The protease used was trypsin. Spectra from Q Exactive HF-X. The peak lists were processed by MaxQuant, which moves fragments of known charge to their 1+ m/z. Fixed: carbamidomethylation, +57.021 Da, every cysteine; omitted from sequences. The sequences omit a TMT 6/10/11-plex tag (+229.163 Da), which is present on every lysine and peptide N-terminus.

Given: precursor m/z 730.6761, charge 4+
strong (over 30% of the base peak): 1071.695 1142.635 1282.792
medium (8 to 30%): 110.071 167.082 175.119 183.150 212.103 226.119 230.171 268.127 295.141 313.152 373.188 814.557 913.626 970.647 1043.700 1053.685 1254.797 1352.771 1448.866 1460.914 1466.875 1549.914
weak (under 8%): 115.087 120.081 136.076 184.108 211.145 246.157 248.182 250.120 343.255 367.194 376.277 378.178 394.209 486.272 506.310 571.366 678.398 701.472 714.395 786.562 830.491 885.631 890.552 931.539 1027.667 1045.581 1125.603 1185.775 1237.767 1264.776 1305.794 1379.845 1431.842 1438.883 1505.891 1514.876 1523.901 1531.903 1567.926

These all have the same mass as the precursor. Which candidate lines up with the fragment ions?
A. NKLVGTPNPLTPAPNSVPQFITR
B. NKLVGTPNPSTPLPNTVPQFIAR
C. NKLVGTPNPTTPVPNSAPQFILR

(B)

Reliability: firm
Labelled peaks: 120.081: Imm-F, 175.119: y1, 183.150: internal PL-CO, 184.108: internal PN-CO, 211.145: internal PL, 212.103: internal PN, 226.119: internal PQ, 230.171: whole tag, 246.157: y2, 295.141: internal TPN-H2O, 313.152: internal TPN, 373.188: internal PQF, 486.272: internal PQFI, 506.310: y4, 701.472: b2, 714.395: y6-NH3, 786.562: a3, 814.557: b3, 830.491: y7, 885.631: a4, 913.626: b4, 931.539: y8, 970.647: b5, 1043.700: a6, 1045.581: y9, 1053.685: b6-H2O, 1071.695: b6, 1125.603: y10-NH3, 1142.635: y10, 1254.797: a8, 1264.776: b8-H2O, 1282.792: b8, 1352.771: y12, 1379.845: b9, 1438.883: a10, 1448.866: b10-H2O, 1466.875: b10, 1549.914: b11-H2O, 1567.926: b11